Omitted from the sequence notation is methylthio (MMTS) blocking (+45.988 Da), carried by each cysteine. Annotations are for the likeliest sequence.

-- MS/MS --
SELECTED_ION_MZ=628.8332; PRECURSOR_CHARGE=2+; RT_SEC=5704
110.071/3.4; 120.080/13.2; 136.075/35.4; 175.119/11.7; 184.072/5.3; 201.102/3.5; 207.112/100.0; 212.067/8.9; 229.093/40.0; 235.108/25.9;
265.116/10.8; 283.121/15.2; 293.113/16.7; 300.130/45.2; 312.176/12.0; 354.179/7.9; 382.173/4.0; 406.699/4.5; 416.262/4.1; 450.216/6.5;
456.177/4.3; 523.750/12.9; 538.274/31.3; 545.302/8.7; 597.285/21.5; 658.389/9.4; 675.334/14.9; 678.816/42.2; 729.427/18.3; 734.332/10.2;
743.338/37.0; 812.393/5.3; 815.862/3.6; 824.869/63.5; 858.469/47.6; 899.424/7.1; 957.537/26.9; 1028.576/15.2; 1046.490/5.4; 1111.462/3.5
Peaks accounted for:
| m/z | ion |
|---|---|
| 175.119 | y1 |
| 212.067 | b2-NH3 |
| 229.093 | b2 |
| 300.130 | b3 |
| 382.173 | b4-NH3 |
| 416.262 | y3 |
| 545.302 | y4 |
| 658.389 | y5 |
| 729.427 | y6 |
| 858.469 | y7 |
| 957.537 | y8 |
| 1028.576 | y9 |
Rank 1: NNAVEALEQLR
Match confidence: near certain
Mods: none; Formula: C52H89N17O19; Monoisotopic mass: 1255.6521 Da; Error: -0.2 ppm; Bond coverage: 8 of 10; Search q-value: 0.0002; From protein: KASH domain-containing protein (HPBE_LOCUS4197, A0A3P8AH06); Position in protein: 668-678; Residues the ladder does not order: Q9-L10
Likely also present: SFYEYFFSHHPEHR, 3+, precursor 628.28. Ions: b2 235.108, y2 312.176, y4 538.274, y5 675.334, y6 812.393, y7 899.424, y8 1046.490

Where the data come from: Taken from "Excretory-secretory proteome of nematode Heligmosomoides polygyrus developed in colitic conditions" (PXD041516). Sample origin: Heligmosomoides polygyrus bakeri. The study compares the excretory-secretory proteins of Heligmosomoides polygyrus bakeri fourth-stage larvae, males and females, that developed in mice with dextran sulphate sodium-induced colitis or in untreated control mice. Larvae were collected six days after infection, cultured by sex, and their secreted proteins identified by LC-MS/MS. Sample conditions: material: excretory-secretory products; time: L4 stage (6 days post infection). The proteins underwent trypsin digestion. The instrument was LTQ Orbitrap Elite.